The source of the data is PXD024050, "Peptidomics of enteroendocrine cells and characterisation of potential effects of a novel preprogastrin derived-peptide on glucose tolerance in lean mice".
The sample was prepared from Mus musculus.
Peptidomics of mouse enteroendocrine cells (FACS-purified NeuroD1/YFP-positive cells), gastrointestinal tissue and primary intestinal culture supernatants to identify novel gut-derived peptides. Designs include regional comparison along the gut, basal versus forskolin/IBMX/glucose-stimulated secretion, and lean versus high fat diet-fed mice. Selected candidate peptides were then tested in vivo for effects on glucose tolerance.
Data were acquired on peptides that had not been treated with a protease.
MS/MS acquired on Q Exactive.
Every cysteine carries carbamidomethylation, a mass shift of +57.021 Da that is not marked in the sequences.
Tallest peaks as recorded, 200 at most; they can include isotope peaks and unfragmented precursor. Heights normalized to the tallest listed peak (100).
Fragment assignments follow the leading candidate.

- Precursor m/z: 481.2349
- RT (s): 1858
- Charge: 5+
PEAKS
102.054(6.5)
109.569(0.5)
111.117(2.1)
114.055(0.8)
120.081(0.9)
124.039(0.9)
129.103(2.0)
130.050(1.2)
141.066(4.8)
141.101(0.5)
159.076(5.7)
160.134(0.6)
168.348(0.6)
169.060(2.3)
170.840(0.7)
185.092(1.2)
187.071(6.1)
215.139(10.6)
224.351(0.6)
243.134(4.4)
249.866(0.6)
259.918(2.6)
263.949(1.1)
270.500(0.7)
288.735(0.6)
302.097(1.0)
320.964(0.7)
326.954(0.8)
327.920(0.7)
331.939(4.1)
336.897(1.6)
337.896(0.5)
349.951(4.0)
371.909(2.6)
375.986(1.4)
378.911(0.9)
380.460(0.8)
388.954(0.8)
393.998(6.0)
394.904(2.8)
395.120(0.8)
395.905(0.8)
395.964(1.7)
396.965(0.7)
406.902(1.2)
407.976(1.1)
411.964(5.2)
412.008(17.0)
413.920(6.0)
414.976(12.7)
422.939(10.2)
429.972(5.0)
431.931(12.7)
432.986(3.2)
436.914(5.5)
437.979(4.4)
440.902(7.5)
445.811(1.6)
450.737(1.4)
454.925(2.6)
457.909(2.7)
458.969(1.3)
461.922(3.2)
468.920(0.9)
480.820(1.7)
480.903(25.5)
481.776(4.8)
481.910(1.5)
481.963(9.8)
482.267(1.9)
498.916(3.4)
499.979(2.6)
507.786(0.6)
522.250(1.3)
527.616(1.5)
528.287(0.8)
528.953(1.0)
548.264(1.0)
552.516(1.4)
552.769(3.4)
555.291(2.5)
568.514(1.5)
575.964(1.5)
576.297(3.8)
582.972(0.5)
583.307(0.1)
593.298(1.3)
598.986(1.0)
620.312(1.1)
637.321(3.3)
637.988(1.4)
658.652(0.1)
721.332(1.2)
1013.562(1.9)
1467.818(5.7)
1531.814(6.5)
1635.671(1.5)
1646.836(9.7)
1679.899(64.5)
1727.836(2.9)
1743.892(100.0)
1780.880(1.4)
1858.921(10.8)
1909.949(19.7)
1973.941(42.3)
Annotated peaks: 102.054 [immonium E], 120.081 [immonium F], 215.139 [a2], 243.134 [b2], 302.097 [GED internal], 450.737 [y7++], 620.312 [y15+++], 658.652 [y16+++], 1467.818 [y12-CH4SO], 1531.814 [y12], 1646.836 [y13], 1679.899 [y14-CH4SO], 1743.892 [y14], 1858.921 [y15], 1909.949 [y16-CH4SO], 1973.941 [y16]
Top candidate: LEGEDDPDRSM[Oxidation]KLSFRTRAY (0.90)
Mods: oxidation on M11
Calculated mass: 2401.1332 Da
Intensity explained: 52%
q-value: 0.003
Protein match: Chromogranin-A (Chga, P26339)
Species: Mus musculus
Measured neutral mass: 2401.138 Da
Order taken from the database: L1-E2, G3-E4, R9-L13, S14-Y20